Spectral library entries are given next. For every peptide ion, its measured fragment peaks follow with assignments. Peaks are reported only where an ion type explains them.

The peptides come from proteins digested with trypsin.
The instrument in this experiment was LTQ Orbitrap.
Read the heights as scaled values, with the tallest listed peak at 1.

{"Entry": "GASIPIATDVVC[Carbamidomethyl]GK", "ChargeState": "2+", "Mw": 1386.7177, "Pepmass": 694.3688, "mz": [129.066, 129.102, 133.042, 147.113, 198.088, 204.134, 216.098, 282.182, 311.171, 364.167, 383.227, 463.230, 530.280, 562.305, 597.326, 778.392, 849.417, 962.490, 1059.551], "intensity": [0.06, 0.10, 0.10, 0.09, 0.26, 0.06, 0.33, 0.07, 0.11, 0.24, 0.07, 0.16, 0.10, 0.12, 0.19, 0.18, 0.48, 0.15, 1.00], "assignment": ["b2", "y1-H2O", "Imm-C(cam)", "y1", "b3-H2O", "y2", "b3", "internal-PIA", "b4-H2O", "y3", "internal-PIAT", "y4", "y10^2", "y5", "internal-PIATDV", "y7", "y8", "y9", "y10"]}
How sure: 99%

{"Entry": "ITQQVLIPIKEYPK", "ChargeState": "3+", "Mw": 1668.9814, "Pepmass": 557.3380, "mz": [129.102, 136.076, 147.114, 187.145, 215.140, 244.169, 358.176, 407.233, 437.756, 468.286, 471.261, 536.277, 570.322, 631.351, 655.406, 655.907, 719.417, 728.433, 874.501, 987.589], "intensity": [0.19, 0.14, 0.07, 0.23, 0.13, 0.28, 0.09, 0.13, 0.26, 0.14, 0.07, 0.09, 0.11, 0.21, 0.07, 0.09, 0.14, 0.07, 1.00, 0.21], "assignment": ["y1-H2O", "Imm-Y", "y1", "a2", "b2", "y2", "internal-TQQ", "y3", "y7^2", "internal-PIKE", "b4", "y4", "b5", "internal-PIKEY", "y11-H2O^2", "y11-H2O^2 M+1", "y12-H2O^2", "y12^2", "y7", "y8"]}
How sure: 99%

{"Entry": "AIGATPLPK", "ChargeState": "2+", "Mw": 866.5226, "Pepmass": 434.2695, "mz": [129.103, 130.086, 147.113, 157.134, 171.113, 183.150, 185.129, 211.145, 212.104, 226.158, 230.114, 242.152, 244.166, 357.254, 454.304, 555.352, 626.384, 665.397, 683.411], "intensity": [0.17, 0.09, 0.14, 1.00, 0.04, 0.09, 0.14, 0.09, 0.03, 0.14, 0.04, 0.05, 0.78, 0.04, 0.31, 0.07, 0.04, 0.10, 0.78], "assignment": ["y1-H2O", "y1-NH3", "y1", "a2", "internal-IG", "internal-PL-CO", "b2", "internal-PL", "internal-GAT-H2O", "y2-H2O", "internal-GAT", "b3", "y2", "y3", "y4", "y5", "y6", "y7-H2O", "y7"]}
How sure: 99%

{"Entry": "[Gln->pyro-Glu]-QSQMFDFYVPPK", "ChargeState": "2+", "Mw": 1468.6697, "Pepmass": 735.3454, "mz": [120.081, 129.103, 130.086, 136.076, 147.113, 181.061, 195.112, 198.088, 199.072, 216.100, 244.166, 263.103, 309.120, 323.208, 327.130, 341.219, 410.170, 426.165, 430.176, 440.157, 440.284, 441.150, 458.172, 573.238, 588.207, 605.238, 702.251, 720.265, 750.415, 865.451, 867.331, 1012.524], "intensity": [0.03, 0.02, 0.01, 0.02, 0.04, 0.02, 0.02, 0.02, 0.02, 0.01, 0.33, 0.03, 0.30, 0.03, 0.43, 1.00, 0.04, 0.03, 0.02, 0.02, 0.03, 0.02, 0.18, 0.01, 0.01, 0.07, 0.01, 0.09, 0.02, 0.04, 0.02, 0.04], "assignment": ["Imm-F", "y1-H2O", "y1-NH3", "Imm-Y", "y1", "b2-H2O", "internal-PP", "internal-SQ-H2O", "b2", "internal-SQ", "y2", "internal-FD", "b3-H2O", "y3-H2O", "b3", "y3", "internal-FDF", "internal-DFY", "a4", "b4-H2O", "y4", "b4-NH3", "b4", "internal-FDFY", "b5-NH3", "b5", "b6-H2O", "b6", "y6", "y7", "b7", "y8"]}
How sure: 99%

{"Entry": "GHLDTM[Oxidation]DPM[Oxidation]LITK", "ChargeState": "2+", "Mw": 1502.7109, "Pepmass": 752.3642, "mz": [110.072, 129.102, 130.086, 147.113, 167.093, 195.088, 248.161, 290.163, 308.172, 358.182, 361.246, 423.199, 442.189, 654.424, 722.308, 786.317, 1245.649, 1309.634], "intensity": [0.09, 0.14, 0.06, 0.08, 0.20, 1.00, 0.18, 0.07, 0.30, 0.07, 0.07, 0.11, 0.10, 0.18, 0.17, 0.22, 0.18, 0.09], "assignment": ["Imm-H", "y1-H2O", "y1-NH3", "y1", "a2", "b2", "y2", "b3-H2O", "b3", "internal-PM[Oxidation]L", "y3", "b4", "b8^2", "y6-CH4SO", "b7-CH4SO", "b7", "y11-CH4SO", "y11"]}
How sure: 99%